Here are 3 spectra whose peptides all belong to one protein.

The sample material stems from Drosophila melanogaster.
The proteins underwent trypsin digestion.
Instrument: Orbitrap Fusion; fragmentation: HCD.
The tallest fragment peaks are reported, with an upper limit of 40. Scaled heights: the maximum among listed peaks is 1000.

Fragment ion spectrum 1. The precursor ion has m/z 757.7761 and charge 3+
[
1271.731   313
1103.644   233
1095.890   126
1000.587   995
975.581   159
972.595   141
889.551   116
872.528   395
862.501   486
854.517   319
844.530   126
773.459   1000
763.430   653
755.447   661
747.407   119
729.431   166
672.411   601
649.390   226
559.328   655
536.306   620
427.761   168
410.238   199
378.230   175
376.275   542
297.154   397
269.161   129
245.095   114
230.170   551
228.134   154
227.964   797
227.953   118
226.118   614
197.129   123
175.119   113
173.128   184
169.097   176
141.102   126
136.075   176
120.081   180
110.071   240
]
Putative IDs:
1. [+229.1629]-ESLLTVQPAGALVNLC[+57.0215]K[+229.1629] (0.99)
Fragment matches:
y1	376.28
y2	536.31
y3	649.39
y4	763.43
y5	862.50
y6	975.58
y8	1103.64
y10	1271.73
b3	559.33
b4	672.41
b5	773.46
b6	872.53
b7	1000.59
b5-H2O	755.45
b6-H2O	854.52
a6	844.53
a7	972.60
internal-PA-CO	141.10
internal-PA	169.10
internal-QP	226.12
internal-VQ	228.13
internal-QPA	297.15
internal-PAGAL	410.24
cleaved tag	230.17

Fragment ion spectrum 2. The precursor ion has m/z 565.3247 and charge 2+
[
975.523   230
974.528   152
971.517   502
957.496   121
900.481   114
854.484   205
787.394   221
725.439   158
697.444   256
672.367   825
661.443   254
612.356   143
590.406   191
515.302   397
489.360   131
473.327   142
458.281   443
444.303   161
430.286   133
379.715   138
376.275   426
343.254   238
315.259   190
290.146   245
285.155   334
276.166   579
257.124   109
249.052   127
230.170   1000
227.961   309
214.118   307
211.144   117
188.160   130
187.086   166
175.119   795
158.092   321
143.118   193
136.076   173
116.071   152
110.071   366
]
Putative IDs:
1. [+229.1629]-LDGPIETR (0.99)
Fragment matches:
y1	175.12
y2	276.17
y6	672.37
y7	787.39
b1	343.25
b2	458.28
b3	515.30
b4	612.36
b5	725.44
b6	854.48
y1-NH3	158.09
a1	315.26
a2	430.29
a5	697.44
internal-PI	211.14
cleaved tag	230.17

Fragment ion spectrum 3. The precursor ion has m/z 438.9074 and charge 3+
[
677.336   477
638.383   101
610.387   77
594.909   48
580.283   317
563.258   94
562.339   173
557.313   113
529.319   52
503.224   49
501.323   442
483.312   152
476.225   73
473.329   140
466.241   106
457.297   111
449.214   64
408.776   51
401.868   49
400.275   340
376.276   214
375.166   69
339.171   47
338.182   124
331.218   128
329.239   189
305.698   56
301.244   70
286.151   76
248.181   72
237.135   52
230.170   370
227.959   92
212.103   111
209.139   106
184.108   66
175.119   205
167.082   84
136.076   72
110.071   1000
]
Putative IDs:
1. [+229.1629]-VATHPNYQR (0.99)
Fragment matches:
y1	175.12
y3	466.24
y4	580.28
y5	677.34
y5++	339.17
b1	329.24
b2	400.28
b3	501.32
b4	638.38
y2-NH3	286.15
y3-NH3	449.21
y4-NH3	563.26
b3-H2O	483.31
a1	301.24
a3	473.33
a4	610.39
internal-PN-CO	184.11
internal-PN	212.10
internal-PNY	375.17
internal-PNYQ	503.22
imm. H	110.07
imm. Y	136.08
cleaved tag	230.17

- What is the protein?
  RNA cytidine acetyltransferase (l(1)G0020, Q9W3C1).

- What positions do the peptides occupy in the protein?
  ESLLTVQPAGALVNLCK (235-251), VATHPNYQR (601-609), LDGPIETR (972-979).

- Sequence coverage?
  3% coverage, from 34 of 1008 residues.